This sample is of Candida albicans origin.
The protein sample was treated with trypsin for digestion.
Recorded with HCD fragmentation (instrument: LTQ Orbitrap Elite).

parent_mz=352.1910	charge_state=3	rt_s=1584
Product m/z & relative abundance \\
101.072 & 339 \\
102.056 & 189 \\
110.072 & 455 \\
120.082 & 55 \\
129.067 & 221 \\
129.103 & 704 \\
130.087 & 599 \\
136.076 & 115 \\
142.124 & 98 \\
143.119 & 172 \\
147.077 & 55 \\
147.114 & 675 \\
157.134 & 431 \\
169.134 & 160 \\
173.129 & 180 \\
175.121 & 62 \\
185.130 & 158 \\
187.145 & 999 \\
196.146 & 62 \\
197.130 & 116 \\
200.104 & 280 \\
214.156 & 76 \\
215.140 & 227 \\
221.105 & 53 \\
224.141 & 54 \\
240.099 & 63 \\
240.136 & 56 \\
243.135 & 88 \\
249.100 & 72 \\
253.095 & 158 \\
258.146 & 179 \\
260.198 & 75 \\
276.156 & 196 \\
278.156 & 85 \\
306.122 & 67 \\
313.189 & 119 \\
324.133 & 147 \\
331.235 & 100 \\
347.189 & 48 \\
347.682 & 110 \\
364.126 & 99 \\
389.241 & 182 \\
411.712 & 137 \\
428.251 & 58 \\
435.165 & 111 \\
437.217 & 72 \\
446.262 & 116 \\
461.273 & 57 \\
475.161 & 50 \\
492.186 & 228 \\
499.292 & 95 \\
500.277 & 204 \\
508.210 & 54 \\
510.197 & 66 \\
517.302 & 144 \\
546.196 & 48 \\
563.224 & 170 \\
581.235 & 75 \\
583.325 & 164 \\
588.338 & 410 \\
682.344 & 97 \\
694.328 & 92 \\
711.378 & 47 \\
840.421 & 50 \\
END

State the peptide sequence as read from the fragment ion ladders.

A neutral mass of 1053.551 Da follows from the precursor at m/z 352.1910 with charge 3+.

Stepping through the y ions from the C-terminus, beginning from water plus a proton (19.018):
y1 147.114: +128.096 = K
y2 260.198: +113.084 = L/I
y3 331.235: +71.037 = A
y4 446.262: +115.027 = D
y5 583.325: +137.063 = H
y6 711.378: +128.053 = Q
y7 840.421: +129.043 = E
Gap between the last y ion and the whole peptide (MH+): 214.14 = perhaps L/I + T (order unknown)

Combined: <214.14>EQHDALK. These steps give only the mass of each gap. Leu and Ile weigh the same, so both are written L.

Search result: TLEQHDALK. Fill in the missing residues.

Gap 214.14 -> TL (214.132)
Peptide mass: 1053.545 Da (calculated).

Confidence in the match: very high
Annotation: a2 (187.145); y1-H2O (129.103); y1 (147.114); y1-NH3 (130.087); imm. H (110.072); imm. Q (101.072); b2 (215.140); imm. E (102.056); y5 (583.325); int HDA (324.133); y7-H2O++ (411.712); b2-H2O (197.130); y4 (446.262); y6-NH3++ (347.682); y3 (331.235); y2 (260.198); int HDAL (437.217); int EQHD (510.197); y4-H2O (428.251); y7 (840.421); y6-H2O++ (347.189); y6 (711.378)